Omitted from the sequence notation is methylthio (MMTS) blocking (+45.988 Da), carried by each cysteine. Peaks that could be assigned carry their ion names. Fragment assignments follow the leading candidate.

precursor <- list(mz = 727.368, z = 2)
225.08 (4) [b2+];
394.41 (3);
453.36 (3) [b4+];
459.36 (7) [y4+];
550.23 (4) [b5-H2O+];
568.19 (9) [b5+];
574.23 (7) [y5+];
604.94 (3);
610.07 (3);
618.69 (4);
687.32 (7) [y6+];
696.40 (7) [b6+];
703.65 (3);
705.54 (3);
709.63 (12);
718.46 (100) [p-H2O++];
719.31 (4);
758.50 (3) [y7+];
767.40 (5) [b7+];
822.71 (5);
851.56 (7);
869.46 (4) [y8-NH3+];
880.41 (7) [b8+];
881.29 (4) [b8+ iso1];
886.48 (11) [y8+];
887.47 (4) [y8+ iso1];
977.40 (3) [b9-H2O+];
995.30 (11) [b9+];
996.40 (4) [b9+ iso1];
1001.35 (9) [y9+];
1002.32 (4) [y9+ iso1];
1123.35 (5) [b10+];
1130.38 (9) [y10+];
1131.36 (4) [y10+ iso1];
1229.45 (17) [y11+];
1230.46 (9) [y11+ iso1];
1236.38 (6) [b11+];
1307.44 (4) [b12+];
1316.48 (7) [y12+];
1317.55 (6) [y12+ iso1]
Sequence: HSVEDQALDQIAK
How sure: high
Modified residues: none | Monoisotopic mass: 1452.7209 Da | Matched intensity: 86% | Backbone bonds with an ion: 12 of 12 | Organism: Bemisia tabaci | Observed mass: 1452.721 Da | Residues the ladder does not order: none

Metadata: The biological material was derived from Bemisia tabaci. Whole-body proteomes of nine laboratory-reared whitefly populations from two cryptic species (MEAM1 and MED) differing in their ability to transmit Tomato yellow leaf curl virus were compared. The aim was to find insect and bacterial symbiont proteins associated with efficient virus transmission, with three biological and three technical replicates per population. The proteins were cleaved with trypsin. The spectra were recorded on LTQ Orbitrap Velos. Fragment masses are of low resolution, good to about 0.5 m/z.